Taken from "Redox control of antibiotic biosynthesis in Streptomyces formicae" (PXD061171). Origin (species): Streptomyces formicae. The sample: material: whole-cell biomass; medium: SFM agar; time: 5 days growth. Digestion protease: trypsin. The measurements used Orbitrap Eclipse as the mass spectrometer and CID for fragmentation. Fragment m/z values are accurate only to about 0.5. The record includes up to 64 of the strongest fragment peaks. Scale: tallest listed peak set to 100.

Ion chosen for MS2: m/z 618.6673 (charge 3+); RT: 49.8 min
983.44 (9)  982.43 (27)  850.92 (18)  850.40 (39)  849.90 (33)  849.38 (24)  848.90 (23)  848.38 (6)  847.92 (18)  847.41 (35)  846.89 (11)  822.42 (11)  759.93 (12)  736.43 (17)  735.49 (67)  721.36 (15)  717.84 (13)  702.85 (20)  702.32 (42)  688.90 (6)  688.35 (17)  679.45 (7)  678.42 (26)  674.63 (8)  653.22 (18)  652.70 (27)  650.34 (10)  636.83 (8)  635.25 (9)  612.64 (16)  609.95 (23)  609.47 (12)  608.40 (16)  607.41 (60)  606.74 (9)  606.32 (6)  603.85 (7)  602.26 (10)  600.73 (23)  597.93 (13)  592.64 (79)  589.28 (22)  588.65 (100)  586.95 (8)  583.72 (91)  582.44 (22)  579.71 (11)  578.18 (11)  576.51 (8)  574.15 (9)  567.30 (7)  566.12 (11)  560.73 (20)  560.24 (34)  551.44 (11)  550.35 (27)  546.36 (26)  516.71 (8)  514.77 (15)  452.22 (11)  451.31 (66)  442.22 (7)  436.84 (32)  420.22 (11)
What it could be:
- [TMTpro]-DMVATC[Carbamidomethyl]HGAGVK[TMTpro] 99%
Mods: a TMTpro tag on the N-terminus, carbamidomethylation on C6 and a TMTpro tag on K12 | Error: +0.9 ppm | Bonds covered: 10 of 11 | Source protein: Alpha-amylase (KY5_2222, A0A291Q620) | Observed mass: 1852.980 Da
Assigned peaks: 451.31 = y1, 550.35 = y2, 607.41 = y3, 678.42 = y4, 735.49 = y5, 436.84 = y6(2+), 516.71 = y7(2+), 717.84 = y11(2+), 420.22 = b1, 650.34 = b3, 721.36 = b4, 822.42 = b5, 982.43 = b6, 560.24 = b7(2+), 588.65 = b8(2+), 702.32 = b11(2+), 652.70 = b10(2+) or y10(2+), 452.22 = y1 M+1, 551.44 = y2 M+1, 608.40 = y3 M+1, 679.45 = y4 M+1, 736.43 = y5 M+1, 983.44 = b6 M+1